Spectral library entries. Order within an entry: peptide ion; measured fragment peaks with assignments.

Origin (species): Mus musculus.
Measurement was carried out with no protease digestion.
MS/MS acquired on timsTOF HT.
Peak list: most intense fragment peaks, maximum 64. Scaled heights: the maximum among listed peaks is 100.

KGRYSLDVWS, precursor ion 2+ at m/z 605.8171
[273.148:6]
[275.104:25]
[287.168:4]
[292.128:29] [y_2]
[314.674:4]
[330.705:4]
[345.715:5]
[391.202:4] [y_3]
[401.716:5] [b_7-H2O 2+]
[402.207:6] [b_7-NH3 2+]
[402.714:3]
[410.724:26] [b_7 2+]
[437.257:3]
[446.258:28]
[451.250:14] [b_8-H2O 2+]
[460.255:30] [b_8 2+]
[460.774:4]
[465.239:6]
[481.249:4]
[481.261:7]
[481.783:4]
[494.760:3]
[495.242:5]
[503.762:21]
[510.294:5]
[522.792:5]
[530.295:5]
[530.784:4]
[531.298:5]
[531.798:6]
[539.298:69]
[539.313:6]
[544.781:12] [b_9-NH3 2+]
[553.296:65] [b_9 2+]
[553.775:3]
[559.317:4]
[562.302:5]
[562.329:5]
[565.836:5]
[577.137:5]
[592.318:4] [b_5]
[596.816:24] [parent-H2O 2+]
[597.305:14] [parent-NH3 2+]
[627.304:4]
[691.066:3]
[693.336:3]
[694.343:4]
[705.409:6] [b_6]
[722.430:4]
[748.446:13]
[791.413:5]
[803.401:6] [b_7-NH3]
[820.433:100] [b_7]
[891.512:10] [a_8]
[892.500:5]
[902.480:3] [b_8-NH3]
[903.482:4]
[919.478:4]
[919.505:81] [b_8]
[919.526:7]
[1006.510:12]
[1063.572:4]
[1082.527:6] [y_9]
[1106.594:4]
Probability correct: 99%